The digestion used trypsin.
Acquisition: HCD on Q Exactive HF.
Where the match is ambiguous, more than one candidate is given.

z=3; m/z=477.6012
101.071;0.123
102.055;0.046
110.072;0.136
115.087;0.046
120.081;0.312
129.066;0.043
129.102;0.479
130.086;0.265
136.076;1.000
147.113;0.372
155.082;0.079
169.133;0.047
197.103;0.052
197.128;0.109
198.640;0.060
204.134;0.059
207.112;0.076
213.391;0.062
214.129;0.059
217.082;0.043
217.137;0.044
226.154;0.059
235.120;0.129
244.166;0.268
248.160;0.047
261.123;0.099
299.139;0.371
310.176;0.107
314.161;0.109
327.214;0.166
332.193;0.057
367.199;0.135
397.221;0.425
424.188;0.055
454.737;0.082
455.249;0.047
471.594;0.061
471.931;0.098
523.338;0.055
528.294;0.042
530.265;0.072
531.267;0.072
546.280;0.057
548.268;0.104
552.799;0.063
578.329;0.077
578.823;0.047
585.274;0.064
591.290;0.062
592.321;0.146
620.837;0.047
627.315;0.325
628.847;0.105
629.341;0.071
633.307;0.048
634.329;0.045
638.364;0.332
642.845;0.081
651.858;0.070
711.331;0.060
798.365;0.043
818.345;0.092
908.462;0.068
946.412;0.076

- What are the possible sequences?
  GRIPVN[Deamidated]NRFQTK - 0.99

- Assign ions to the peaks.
  - 101.071: Q immonium
- 120.081: F immonium
- 129.102: y1-H2O
- 130.086: y1-NH3
- 147.113: y1
- 197.103: b2-NH3
- 214.129: b2
- 248.160: y2
- 327.214: b3
- 397.221: y6++
- 454.737: y7++
- 471.594: prec-H2O+++
- 471.931: prec-NH3+++
- 523.338: b5
- 528.294: b9++
- 546.280: internal NRFQ
- 552.799: y9++
- 592.321: b10++
- 634.329: b11-NH3++
- 638.364: b6
- 642.845: b11++
- 908.462: y7